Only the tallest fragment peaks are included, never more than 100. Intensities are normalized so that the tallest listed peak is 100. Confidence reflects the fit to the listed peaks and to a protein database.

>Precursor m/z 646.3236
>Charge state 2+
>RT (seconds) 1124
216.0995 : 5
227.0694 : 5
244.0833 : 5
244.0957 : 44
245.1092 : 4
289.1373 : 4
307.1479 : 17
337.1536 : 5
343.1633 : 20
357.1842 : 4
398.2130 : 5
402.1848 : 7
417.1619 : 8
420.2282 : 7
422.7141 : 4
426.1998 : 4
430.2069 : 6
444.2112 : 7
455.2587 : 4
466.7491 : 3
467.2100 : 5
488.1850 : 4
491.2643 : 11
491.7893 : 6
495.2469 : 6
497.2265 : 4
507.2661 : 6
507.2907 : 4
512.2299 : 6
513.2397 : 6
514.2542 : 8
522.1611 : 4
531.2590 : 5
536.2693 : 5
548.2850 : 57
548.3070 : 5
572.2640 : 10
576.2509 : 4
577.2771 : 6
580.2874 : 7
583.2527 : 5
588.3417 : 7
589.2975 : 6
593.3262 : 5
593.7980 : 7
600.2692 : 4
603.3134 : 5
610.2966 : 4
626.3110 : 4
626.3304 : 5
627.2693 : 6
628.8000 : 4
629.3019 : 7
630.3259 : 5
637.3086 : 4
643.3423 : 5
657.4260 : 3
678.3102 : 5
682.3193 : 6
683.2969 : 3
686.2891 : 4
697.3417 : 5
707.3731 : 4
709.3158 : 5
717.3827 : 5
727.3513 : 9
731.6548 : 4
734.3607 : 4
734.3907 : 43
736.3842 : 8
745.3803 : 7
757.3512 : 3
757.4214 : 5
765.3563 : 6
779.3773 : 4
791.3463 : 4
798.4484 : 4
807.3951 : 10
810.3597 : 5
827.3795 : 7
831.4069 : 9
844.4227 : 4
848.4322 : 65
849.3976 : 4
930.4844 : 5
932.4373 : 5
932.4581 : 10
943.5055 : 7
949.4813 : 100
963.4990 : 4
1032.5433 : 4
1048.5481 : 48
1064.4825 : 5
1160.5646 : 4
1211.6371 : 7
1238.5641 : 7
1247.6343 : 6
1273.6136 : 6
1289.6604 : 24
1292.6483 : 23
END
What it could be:
1) DQVTNSVGALC[Carbamidomethyl]K | firm, 99%
Modified residues: carbamidomethylation on C11
Monoisotopic mass: 1290.6238 Da
Share of listed intensity explained: 52%
Bonds covered: 8 of 11
Assigned peaks: 949.4813 (y9+); 848.4322 (y8+); 548.2850 (y5+); 1048.5481 (y10+); 244.0957 (b2+); 734.3907 (y7+); 343.1633 (b3+); 307.1479 (y2+); 491.2643 (y4+); 932.4581 (y9-NH3+); 831.4069 (y8-NH3+); 420.2282 (y3+); 444.2112 (b4+); 402.1848 (int(GALC[Carbamidomethyl])); 580.2874 (y11-NH3++); 627.2693 (b6-H2O+); 531.2590 (y5-NH3+); 630.3259 (y6-NH3+); 227.0694 (b2-NH3+); 216.0995 (a2+); 637.3086 (prec-H2O++); 426.1998 (b4-H2O+)

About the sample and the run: The peptides result from digestion with trypsin. The instrument in this experiment was timsTOF Pro.